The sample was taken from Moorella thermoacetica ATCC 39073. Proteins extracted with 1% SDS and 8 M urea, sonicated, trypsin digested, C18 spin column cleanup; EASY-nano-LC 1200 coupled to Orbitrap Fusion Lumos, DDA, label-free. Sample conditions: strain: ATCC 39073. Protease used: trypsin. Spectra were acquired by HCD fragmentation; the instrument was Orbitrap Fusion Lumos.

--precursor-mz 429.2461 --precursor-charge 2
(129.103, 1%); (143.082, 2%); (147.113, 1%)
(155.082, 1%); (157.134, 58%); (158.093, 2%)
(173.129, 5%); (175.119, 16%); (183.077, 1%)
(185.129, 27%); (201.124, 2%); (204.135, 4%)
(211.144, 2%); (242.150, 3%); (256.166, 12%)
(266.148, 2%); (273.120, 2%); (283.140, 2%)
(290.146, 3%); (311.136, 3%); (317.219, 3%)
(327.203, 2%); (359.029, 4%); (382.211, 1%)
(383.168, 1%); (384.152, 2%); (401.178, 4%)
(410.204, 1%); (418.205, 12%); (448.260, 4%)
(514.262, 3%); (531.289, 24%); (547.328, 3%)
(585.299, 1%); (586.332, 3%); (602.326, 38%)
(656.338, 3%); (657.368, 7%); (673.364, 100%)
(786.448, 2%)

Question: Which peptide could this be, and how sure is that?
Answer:
#1 ALAALQDR	0.99

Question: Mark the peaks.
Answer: {"143.082": "internal-AA", "157.134": "a2", "158.093": "y1-NH3", "175.119": "y1", "185.129": "b2", "242.150": "internal-LQ", "256.166": "b3", "266.148": "y4++", "273.120": "y2-NH3", "290.146": "y2", "327.203": "b4", "401.178": "y3-NH3", "418.205": "y3", "514.262": "y4-NH3", "531.289": "y4", "585.299": "y5-NH3", "602.326": "y5", "656.338": "y6-NH3", "673.364": "y6", "786.448": "y7"}

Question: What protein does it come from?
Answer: Hydantoinase/oxoprolinase (Moth_0990, Q2RJT4), residues 496 to 503 (other genes whose proteins hold it: 1).